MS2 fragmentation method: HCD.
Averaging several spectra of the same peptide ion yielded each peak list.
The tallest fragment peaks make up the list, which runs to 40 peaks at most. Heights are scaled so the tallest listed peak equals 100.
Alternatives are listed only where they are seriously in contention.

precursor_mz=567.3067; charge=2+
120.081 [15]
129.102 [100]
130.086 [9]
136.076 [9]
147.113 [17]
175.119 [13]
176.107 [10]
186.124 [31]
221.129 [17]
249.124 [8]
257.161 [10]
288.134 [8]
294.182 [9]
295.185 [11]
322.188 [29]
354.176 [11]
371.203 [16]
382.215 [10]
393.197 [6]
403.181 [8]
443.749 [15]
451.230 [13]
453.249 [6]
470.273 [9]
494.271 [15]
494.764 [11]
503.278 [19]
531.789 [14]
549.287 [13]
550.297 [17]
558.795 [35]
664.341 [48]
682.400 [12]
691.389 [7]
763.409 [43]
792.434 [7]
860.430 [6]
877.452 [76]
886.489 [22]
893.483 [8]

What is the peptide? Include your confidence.
AGKNVNVEFR
Assignment confidence: 99%

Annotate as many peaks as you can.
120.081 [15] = immonium F
129.102 [100] = ?
130.086 [9] = ?
136.076 [9] = ?
147.113 [17] = ?
175.119 [13] = y1
176.107 [10] = ?
186.124 [31] = internal GK
221.129 [17] = ?
249.124 [8] = ?
257.161 [10] = b3
288.134 [8] = ?
294.182 [9] = ?
295.185 [11] = ?
322.188 [29] = y2
354.176 [11] = b4-NH3
371.203 [16] = b4
382.215 [10] = ?
393.197 [6] = ?
403.181 [8] = ?
443.749 [15] = ?
451.230 [13] = y3
453.249 [6] = b5-NH3
470.273 [9] = b5
494.271 [15] = y8-H2O++
494.764 [11] = y8-NH3++
503.278 [19] = y8++
531.789 [14] = y9++
549.287 [13] = ?
550.297 [17] = y4
558.795 [35] = precursor-NH3++
664.341 [48] = y5
682.400 [12] = ?
691.389 [7] = ?
763.409 [43] = y6
792.434 [7] = ?
860.430 [6] = y7-NH3
877.452 [76] = y7
886.489 [22] = ?
893.483 [8] = ?